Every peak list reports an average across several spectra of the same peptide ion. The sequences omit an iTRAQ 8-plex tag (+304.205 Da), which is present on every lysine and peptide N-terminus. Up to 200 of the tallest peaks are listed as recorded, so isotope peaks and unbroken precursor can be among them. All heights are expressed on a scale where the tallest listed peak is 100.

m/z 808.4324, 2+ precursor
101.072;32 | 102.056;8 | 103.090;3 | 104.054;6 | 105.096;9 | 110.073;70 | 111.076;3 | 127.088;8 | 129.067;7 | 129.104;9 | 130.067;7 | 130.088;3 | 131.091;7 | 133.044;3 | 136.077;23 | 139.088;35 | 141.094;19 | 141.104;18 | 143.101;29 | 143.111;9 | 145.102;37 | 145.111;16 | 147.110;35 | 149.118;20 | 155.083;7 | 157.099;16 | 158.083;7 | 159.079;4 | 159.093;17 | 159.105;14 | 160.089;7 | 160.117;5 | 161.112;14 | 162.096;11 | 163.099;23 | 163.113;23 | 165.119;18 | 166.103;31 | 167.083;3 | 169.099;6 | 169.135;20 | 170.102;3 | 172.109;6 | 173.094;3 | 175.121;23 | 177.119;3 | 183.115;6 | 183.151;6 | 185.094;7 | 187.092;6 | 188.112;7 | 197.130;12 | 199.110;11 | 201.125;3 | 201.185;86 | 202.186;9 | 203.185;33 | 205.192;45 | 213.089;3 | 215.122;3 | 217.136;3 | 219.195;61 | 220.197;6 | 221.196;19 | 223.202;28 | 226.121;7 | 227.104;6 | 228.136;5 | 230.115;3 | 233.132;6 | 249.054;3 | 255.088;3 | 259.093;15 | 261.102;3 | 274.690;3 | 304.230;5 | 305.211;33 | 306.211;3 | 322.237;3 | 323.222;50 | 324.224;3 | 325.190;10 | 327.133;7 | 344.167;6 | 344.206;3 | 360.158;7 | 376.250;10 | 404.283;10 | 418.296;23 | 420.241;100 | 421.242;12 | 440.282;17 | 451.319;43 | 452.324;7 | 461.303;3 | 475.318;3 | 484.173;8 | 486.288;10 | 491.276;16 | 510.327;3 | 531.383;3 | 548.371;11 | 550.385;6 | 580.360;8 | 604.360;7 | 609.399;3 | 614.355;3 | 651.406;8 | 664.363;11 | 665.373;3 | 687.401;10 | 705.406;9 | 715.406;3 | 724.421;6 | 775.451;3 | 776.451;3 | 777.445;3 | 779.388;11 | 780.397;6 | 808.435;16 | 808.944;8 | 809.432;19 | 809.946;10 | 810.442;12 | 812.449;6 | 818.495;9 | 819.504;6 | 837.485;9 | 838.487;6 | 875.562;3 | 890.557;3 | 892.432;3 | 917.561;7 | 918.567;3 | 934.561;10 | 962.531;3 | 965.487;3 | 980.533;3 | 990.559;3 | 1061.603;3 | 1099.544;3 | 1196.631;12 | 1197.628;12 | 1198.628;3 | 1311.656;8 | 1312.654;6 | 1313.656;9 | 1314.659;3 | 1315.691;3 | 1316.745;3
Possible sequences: {"DPFDWAEK": 0.90}
Mods: only the fixed ones | Chemical formula: C61[13C]14H110N16[15N]2O21 | From protein: Uncharacterized protein YdhS (ydhS, P77148)
Annotated peaks: 420.241 b1; 451.319 y1; 305.211 intact tag; 159.093 immonium W; 808.435 precursor++; 1196.631 y7; 1197.628 y7 M+1; 421.242 b1 M+1; 664.363 b3; 779.388 b4; 837.485 y4; 102.056 immonium E; 651.406 y3; 808.944 precursor++ M+1; 580.360 y2; 452.324 y1 M+1; 780.397 b4 M+1; 838.487 y4 M+1; 665.373 b3 M+1; 1198.628 y7 M+2; 306.211 intact tag M+1

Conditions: Species: Escherichia coli. The spectra were recorded with HCD fragmentation.